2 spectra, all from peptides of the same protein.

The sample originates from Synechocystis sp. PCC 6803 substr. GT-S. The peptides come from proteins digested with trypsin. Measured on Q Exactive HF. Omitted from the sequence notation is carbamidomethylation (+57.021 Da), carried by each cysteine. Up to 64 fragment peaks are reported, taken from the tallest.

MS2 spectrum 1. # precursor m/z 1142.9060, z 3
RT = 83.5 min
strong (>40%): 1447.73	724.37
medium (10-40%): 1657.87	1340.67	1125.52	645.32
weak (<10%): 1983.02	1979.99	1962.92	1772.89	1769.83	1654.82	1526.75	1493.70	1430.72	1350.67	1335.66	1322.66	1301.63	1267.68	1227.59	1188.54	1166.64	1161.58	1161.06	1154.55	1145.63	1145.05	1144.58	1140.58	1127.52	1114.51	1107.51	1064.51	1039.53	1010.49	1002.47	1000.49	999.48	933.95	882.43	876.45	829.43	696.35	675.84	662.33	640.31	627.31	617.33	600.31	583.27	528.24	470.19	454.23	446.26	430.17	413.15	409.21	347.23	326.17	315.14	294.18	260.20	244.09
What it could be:
1) YLGPDVPQEDLIWQDPIPPVDYTLSEGEIK, confident, 99%
Annotation: y13^2 (724.37); y13 (1447.73); b12 (1340.67); b6 (645.32); y15 (1657.87); b17 (1979.99); internal-WQD (430.17); b15 (1769.83); y12 (1350.67); b11 (1227.59); y16 (1772.89); y9 (1039.53); b13 (1526.75); internal-PQEDLI (696.35); internal-PDVP (409.21); b14 (1654.82); y2 (260.20); y12^2 (675.84); y10 (1154.55); y6 (662.33); b12-H2O (1322.66); internal-WQ (315.14); b10 (1114.51); internal-PQEDL (583.27); internal-PQED (470.19); b5-H2O (528.24); b9 isotope (1000.49); internal-QD (244.09); y11^2 (627.31); b9 (999.48); internal-DPI (326.17); y15^2 (829.43); y4 (446.26); a6 (617.33); internal-VPQE (454.23); y13-NH3 (1430.72); internal-PPV (294.18); b17-NH3 (1962.92)

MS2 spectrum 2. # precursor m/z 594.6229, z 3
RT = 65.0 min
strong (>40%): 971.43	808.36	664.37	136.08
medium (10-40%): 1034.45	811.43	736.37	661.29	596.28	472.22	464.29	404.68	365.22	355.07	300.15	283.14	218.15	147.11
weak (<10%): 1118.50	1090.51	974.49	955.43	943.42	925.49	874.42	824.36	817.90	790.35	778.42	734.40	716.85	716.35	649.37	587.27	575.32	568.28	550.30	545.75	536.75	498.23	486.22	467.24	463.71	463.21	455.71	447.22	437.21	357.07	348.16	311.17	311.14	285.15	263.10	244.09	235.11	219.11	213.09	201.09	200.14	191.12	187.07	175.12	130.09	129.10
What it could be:
1) FYREPDYFAEVFAK, confident, 99%
Annotation: y6 (664.37); b6 (808.36); imm(Y) (136.08); b7 (971.43); y7 (811.43); y3 (365.22); y4 (464.29); a2 (283.14); y2 (218.15); y12^2 (736.37); internal-AEV (300.15); b6^2 (404.68); y1 (147.11); y13^2 (817.90); y1-H2O (129.10); b7^2 (486.22); y9-NH3^2 (536.75); internal-AE (201.09); internal-FAEV (447.22); y8 (974.49); internal-REPD (498.23); internal-FA (219.11); internal-FA-CO (191.12); b8 (1118.50); internal-PD (213.09); b2 (311.14); y5-H2O (575.32); internal-FAE (348.16); b6-H2O (790.35); b3 (467.24); y1-NH3 (130.09); y2-H2O (200.14)

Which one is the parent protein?
Catalase-peroxidase (katG, P73911).

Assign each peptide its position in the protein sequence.
FYREPDYFAEVFAK (418-431), YLGPDVPQEDLIWQDPIPPVDYTLSEGEIK (447-476).

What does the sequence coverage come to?
Coverage by residue: 44 of 754 (6%).